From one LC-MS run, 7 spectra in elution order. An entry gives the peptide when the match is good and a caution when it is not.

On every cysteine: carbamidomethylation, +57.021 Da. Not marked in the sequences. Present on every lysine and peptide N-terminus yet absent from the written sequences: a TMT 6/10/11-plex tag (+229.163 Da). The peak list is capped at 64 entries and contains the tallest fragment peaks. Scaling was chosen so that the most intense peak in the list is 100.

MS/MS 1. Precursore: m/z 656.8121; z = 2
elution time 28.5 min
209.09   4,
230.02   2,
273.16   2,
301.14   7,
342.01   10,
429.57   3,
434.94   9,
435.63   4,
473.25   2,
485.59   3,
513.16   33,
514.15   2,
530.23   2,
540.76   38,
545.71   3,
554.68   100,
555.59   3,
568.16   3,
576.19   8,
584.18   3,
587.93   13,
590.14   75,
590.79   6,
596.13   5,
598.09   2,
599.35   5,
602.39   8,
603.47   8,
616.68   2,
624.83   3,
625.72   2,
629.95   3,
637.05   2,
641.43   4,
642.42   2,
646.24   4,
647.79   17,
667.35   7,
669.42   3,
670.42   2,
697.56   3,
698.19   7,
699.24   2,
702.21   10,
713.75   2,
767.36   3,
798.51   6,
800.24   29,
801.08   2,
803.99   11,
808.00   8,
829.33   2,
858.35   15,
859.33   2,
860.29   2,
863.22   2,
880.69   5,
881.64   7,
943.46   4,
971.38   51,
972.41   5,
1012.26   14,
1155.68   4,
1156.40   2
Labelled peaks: 342.01 [y3 +HAD] | 800.24 [y8] | 1012.26 [y10 +PD] | 301.14 [b1 +A] | 513.16 [b3 +PD] | 584.18 [b4 +A] | 698.19 [b6 +GG] | 858.35 [b7 +C] | 971.38 [b8 +L] | 554.68 [b9++ +H] | 590.14 [b10++ +A] | 273.16 [a1] | 647.79 [p-H2O++] | 514.15 [b3 isotope] | 699.24 [b6 isotope] | 801.08 [y8 isotope] | 859.33 [b7 isotope] | 972.41 [b8 isotope]
Match: APDAGGCLHAD - almost certain, 99%
Chemical formula: C51[13C]4H86N15[15N]O19S | Backbone bonds with an ion: 8 of 10

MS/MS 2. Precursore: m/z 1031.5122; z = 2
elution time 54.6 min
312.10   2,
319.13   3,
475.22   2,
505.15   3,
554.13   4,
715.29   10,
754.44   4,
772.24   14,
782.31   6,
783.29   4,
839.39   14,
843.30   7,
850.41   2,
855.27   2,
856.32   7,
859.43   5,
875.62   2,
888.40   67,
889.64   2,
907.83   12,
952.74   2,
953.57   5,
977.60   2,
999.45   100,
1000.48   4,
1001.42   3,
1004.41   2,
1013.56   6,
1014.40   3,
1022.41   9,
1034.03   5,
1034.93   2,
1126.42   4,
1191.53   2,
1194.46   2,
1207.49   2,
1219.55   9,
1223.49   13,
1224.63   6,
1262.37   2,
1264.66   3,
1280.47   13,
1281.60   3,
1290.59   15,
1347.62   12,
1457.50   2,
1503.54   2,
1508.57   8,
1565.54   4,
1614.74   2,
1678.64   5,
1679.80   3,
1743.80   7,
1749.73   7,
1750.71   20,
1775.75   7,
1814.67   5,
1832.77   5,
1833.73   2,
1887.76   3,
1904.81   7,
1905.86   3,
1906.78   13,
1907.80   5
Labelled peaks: 319.13 [y3 +SGR] | 505.15 [y5 +GE] | 715.29 [y7 +PP[+15.9949]] | 772.24 [y8 +G] | 843.30 [y9 +A] | 1013.56 [y11 +GL] | 1126.42 [y12 +P[+15.9949]] | 1223.49 [y13 +P] | 1280.47 [y14 +G] | 1508.57 [y16 +PM] | 1565.54 [y17 +G] | 1678.64 [y18 +P[+15.9949]] | 1775.75 [y19 +P] | 888.40 [y19++] | 554.13 [b4] | 782.31 [b6 +PM] | 839.39 [b7 +G] | 1219.55 [b11] | 1290.59 [b12 +A] | 1347.62 [b13 +G] | 1614.74 [b16 +PP[+15.9949]G] | 1743.80 [b17 +E] | 1887.76 [b19 +SG] | 1191.53 [a11] | 1022.41 [p-H2O++] | 1014.40 [y11 isotope] | 1224.63 [y13 isotope] | 1281.60 [y14 isotope] | 1679.80 [y18 isotope]
Match: GPP[+15.9949]GPMGPP[+15.9949]GLAGPP[+15.9949]GESGR - more likely than not, 65%

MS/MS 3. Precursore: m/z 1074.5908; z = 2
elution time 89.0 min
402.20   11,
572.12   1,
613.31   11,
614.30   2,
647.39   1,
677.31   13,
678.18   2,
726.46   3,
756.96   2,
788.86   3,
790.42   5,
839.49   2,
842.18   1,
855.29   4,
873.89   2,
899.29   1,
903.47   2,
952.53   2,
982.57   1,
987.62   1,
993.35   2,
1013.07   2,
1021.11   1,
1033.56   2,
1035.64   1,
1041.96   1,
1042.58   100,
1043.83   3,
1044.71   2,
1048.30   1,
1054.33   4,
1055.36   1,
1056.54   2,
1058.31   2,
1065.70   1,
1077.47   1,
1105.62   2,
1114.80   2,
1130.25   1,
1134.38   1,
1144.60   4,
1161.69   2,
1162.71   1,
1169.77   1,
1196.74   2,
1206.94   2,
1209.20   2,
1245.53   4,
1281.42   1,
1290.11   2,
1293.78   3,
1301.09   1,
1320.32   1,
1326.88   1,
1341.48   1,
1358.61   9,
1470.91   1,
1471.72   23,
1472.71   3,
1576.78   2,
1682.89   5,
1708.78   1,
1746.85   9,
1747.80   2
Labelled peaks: 677.31 [y4] | 790.42 [y5 +L] | 903.47 [y6 +I] | 1293.78 [y10] | 1576.78 [y13 +P[+15.9949]P[+15.9949]G] | 788.86 [y13++] | 1746.85 [y15 +P[+15.9949]G] | 402.20 [b2 +GD] | 855.29 [b7] | 952.53 [b8 +P] | 1245.53 [b11 +PPV] | 1358.61 [b12 +I] | 1471.72 [b13 +L] | 678.18 [y4 isotope] | 1472.71 [b13 isotope] | 1747.80 [y15 isotope]
Match: GDP[+15.9949]GP[+15.9949]P[+15.9949]GPPPVILP[+15.9949]GMK - less likely, 35% or GDP[+15.9949]GP[+15.9949]P[+15.9949]GPPPVILPGM[+15.9949]K - less likely, 5%

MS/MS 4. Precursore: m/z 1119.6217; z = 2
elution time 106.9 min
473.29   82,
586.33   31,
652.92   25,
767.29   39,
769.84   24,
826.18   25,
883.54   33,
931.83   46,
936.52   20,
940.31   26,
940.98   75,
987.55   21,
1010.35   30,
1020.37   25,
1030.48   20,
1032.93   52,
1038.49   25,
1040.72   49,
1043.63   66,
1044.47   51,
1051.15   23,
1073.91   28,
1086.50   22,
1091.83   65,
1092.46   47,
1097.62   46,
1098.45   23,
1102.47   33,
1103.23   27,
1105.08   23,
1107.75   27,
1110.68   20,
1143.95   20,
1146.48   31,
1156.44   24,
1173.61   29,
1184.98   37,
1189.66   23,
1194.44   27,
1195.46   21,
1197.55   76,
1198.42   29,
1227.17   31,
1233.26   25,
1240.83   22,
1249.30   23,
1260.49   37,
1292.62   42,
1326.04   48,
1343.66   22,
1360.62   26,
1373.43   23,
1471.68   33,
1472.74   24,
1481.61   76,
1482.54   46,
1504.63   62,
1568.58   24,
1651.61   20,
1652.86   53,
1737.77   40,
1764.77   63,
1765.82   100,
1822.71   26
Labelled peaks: 473.29 [y2 +PK] | 586.33 [y3 +L] | 1040.72 [y7] | 940.98 [y15++] | 1197.55 [b10] | 1481.61 [b12 +FH] | 769.84 [b13++ +G] | 1651.61 [b14 +L] | 1764.77 [b15 +L] | 936.52 [b8-NH3] | 1198.42 [b10 isotope] | 1482.54 [b12 isotope]
Match: GAPPSSNIEDFHGLLPK isolated at M+1 - more likely than not, 65%

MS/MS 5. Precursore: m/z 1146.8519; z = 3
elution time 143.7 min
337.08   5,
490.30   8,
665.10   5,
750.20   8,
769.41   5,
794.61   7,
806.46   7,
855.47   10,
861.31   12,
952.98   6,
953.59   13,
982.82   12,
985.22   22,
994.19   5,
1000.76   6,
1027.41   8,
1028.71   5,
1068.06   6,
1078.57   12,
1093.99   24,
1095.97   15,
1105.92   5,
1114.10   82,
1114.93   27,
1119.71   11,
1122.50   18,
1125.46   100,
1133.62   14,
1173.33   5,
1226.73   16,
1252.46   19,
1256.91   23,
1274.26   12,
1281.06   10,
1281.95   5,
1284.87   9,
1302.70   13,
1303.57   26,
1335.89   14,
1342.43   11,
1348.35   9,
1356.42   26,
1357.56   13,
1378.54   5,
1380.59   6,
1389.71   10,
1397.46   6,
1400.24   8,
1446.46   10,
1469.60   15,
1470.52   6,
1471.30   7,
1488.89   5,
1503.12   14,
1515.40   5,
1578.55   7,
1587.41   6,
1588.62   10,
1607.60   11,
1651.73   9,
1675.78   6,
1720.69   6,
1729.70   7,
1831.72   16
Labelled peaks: 855.47 [y6] | 1027.41 [y8 +TA] | 1356.42 [y11 +TNN] | 1469.60 [y12 +I] | 1093.99 [y18++] | 1252.46 [b10] | 1831.72 [b15] | 985.22 [b16++ +H] | 1256.91 [b21++] | 1503.12 [b25++] | 1588.62 [y13-H2O] | 953.59 [y16-H2O++] | 1357.56 [y11 isotope] | 1470.52 [y12 isotope]
Match: VGQSMNM[+15.9949]GSDFDVFAHITNNTAEEYVCR isolated at M+1 - less likely, 30% or VGQSM[+15.9949]NMGSDFDVFAHITNNTAEEYVCR isolated at M+1 - less likely, 25% or VGQSM[+15.9949]NMGSDFDVFAHITNN[+0.9840]TAEEYVCR - less likely, 25% or VGQSM[+15.9949]NMGSDFDVFAHITN[+0.9840]NTAEEYVCR - less likely, 5%

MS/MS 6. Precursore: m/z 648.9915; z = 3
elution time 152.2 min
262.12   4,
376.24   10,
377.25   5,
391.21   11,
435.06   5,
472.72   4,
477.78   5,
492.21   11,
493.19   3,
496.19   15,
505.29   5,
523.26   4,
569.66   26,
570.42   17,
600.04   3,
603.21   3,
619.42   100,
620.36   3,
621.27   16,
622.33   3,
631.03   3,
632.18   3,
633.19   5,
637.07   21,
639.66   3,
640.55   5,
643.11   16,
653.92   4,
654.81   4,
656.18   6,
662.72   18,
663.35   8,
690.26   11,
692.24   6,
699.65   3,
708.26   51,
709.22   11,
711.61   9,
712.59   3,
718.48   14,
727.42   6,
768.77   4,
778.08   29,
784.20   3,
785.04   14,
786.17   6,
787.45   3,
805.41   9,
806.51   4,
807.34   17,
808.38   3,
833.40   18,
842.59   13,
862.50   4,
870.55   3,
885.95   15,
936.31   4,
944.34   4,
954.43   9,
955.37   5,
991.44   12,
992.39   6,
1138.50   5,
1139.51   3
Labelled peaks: 262.12 [y2 +SR] | 391.21 [y3 +E] | 492.21 [y4 +T] | 621.27 [y5 +E] | 708.26 [y6 +S] | 807.34 [y7 +V] | 954.43 [y8 +F] | 477.78 [y8++] | 785.04 [y14++] | 692.24 [b4] | 805.41 [b5 +L] | 862.50 [b6 +G] | 991.44 [b7 +E] | 496.19 [b7++] | 1138.50 [b8 +F] | 569.66 [b8++] | 619.42 [b9++ +V] | 662.72 [b10++ +S] | 727.42 [b11++ +E] | 778.08 [b12++ +T] | 842.59 [b13++ +E] | 885.95 [b14++ +S] | 603.21 [y5-H2O] | 690.26 [y6-H2O] | 787.45 [b5-H2O] | 718.48 [b11-H2O++] | 833.40 [b13-H2O++] | 643.11 [p-H2O+++] | 493.19 [y4 isotope] | 622.33 [y5 isotope] | 709.22 [y6 isotope] | 806.51 [b5 isotope] | 808.38 [y7 isotope] | 955.37 [y8 isotope] | 992.39 [b7 isotope] | 1139.51 [b8 isotope]
Match: FSPMLGEFVSETESR - almost certain, 99%
Chemical formula: C83[13C]4H134N19[15N]O28S | Backbone bonds with an ion: 12 of 14

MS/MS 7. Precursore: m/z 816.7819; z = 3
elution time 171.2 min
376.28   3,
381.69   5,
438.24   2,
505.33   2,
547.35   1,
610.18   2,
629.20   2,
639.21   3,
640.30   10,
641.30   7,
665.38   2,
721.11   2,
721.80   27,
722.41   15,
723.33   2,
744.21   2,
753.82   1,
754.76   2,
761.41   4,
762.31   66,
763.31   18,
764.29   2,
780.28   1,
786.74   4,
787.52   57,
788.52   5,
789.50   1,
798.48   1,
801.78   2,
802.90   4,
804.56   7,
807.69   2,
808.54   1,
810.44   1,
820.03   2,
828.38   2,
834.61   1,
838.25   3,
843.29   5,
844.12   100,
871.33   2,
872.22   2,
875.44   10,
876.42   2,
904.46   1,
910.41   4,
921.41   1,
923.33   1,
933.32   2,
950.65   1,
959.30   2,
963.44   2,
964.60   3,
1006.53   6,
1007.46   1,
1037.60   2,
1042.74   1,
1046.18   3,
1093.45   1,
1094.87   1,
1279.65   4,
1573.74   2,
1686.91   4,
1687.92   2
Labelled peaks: 376.28 [y1 +K] | 665.38 [y3 +CE] | 762.31 [y4 +P] | 381.69 [y4++] | 875.44 [y5 +I] | 438.24 [y5++] | 1006.53 [y6 +M] | 964.60 [b8] | 1279.65 [b11 +Q[+0.9840]GE] | 640.30 [b11++] | 721.80 [b12++ +Y] | 787.52 [b13++ +M] | 1686.91 [b14 +I] | 844.12 [b14++] | 763.31 [y4 isotope] | 876.42 [y5 isotope] | 1007.46 [y6 isotope] | 1687.92 [b14 isotope]
Match: AIGAVPLIQ[+0.9840]GEYMIPCEK - almost certain, 98%
Chemical formula: C105[13C]8H184N22[15N]2O31S2 | Backbone bonds with an ion: 7 of 17

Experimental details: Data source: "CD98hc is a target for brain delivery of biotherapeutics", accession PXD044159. Sample species: Homo sapiens. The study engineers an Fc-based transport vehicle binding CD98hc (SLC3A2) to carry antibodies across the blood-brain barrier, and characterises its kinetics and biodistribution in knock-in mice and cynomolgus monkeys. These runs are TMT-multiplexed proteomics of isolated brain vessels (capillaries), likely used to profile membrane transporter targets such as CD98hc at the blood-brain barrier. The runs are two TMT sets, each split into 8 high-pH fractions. Protein digestion was performed with trypsin. MS instrument: Orbitrap Fusion | fragmentation: CID. Low-resolution MS/MS; allow 0.5 m/z on fragment masses.